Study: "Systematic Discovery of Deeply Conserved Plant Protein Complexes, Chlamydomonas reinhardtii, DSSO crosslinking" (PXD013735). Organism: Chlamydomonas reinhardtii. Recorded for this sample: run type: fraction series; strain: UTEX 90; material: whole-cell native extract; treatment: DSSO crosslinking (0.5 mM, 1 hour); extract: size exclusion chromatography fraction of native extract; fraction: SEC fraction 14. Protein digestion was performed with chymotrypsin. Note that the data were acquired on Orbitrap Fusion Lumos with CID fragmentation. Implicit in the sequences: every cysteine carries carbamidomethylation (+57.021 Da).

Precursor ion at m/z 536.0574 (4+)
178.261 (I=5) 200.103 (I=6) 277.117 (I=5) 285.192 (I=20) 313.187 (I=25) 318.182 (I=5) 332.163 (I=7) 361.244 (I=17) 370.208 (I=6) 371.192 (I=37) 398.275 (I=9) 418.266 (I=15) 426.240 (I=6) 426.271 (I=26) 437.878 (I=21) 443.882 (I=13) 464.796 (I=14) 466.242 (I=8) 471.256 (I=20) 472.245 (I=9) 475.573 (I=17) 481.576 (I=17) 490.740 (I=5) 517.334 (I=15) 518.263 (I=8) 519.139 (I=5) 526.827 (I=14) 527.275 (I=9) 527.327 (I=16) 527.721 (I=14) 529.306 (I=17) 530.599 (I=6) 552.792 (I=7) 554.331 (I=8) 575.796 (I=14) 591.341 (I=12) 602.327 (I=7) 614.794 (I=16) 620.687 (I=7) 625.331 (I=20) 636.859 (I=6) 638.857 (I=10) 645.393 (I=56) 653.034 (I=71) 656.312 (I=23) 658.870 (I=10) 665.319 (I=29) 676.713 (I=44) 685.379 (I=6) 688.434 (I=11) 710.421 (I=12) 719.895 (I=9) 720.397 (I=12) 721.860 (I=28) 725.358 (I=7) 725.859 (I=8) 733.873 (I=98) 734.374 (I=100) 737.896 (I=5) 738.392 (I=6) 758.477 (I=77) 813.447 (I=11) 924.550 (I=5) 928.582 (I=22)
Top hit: IAGQPVKVVVGIRNEAAEKY 90%
Formula: C96H161N27O28
Cleavages seen: 6 of 19
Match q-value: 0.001
Residues whose order the peaks leave open: G3-Q4, P5-V9, G11-I12, R13-Y20
Peak identities:
- 490.740: y8 2+
- 575.796: y10 2+ +GI
- 625.331: y11 2+ +V
- 591.341: y16 3+
- 653.034: y18 3+ +GQ
- 676.713: y19 3+ +A
- 370.208: b4